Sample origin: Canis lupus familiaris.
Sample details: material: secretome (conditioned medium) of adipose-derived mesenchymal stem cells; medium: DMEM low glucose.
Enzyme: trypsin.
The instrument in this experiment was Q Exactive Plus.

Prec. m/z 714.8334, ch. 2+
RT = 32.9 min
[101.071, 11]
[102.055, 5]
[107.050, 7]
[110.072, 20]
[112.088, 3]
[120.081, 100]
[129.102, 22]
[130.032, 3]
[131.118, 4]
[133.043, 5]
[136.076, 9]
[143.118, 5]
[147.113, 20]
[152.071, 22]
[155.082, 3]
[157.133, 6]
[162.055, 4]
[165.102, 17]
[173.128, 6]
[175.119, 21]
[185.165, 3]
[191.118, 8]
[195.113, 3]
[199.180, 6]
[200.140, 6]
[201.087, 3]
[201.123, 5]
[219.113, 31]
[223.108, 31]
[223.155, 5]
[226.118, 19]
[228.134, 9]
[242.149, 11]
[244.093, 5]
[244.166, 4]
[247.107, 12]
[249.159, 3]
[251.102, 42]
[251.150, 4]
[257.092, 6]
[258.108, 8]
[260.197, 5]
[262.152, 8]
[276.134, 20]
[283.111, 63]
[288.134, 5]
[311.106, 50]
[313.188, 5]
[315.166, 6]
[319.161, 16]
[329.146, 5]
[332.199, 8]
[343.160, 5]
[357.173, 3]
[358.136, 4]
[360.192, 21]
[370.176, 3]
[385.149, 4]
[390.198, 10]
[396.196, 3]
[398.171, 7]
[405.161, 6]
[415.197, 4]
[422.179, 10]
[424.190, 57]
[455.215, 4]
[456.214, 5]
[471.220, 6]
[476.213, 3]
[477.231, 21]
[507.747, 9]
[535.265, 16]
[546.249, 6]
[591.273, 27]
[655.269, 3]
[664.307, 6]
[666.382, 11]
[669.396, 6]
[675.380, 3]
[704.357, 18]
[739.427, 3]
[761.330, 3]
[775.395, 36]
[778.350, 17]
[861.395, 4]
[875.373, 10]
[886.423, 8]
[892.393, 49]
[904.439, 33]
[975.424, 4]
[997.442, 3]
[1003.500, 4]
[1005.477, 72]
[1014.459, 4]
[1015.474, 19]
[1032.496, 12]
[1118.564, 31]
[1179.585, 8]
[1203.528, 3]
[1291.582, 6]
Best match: M(+15.99)YIINNEIC(+57.02)SR
Confidence in the match: 99%
Not ruled out: none close
PTMs: oxidation on M1 and carbamidomethylation on C9
Elemental formula: C59H97N17O20S2
Precursor error: -1.0 ppm
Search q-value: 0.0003
Protein's organism: Canis lupus
Order not shown by the fragments: M1-Y2
Interpreted peaks: {"102.055": "E immonium", "112.088": "R-NH3 immonium", "133.043": "C(cam) immonium", "136.076": "Y immonium", "175.119": "y1+", "247.107": "b2-CH4SO+", "262.152": "y2+", "283.111": "a2+", "311.106": "b2+", "358.136": "NNE internal", "360.192": "b3-CH4SO+", "396.196": "a3+", "422.179": "y3+", "424.190": "b3+", "471.220": "INNE internal", "535.265": "y4+", "664.307": "y5+", "761.330": "y6-NH3+", "778.350": "y6+", "875.373": "y7-NH3+", "892.393": "y7+", "1005.477": "y8+", "1118.564": "y9+"}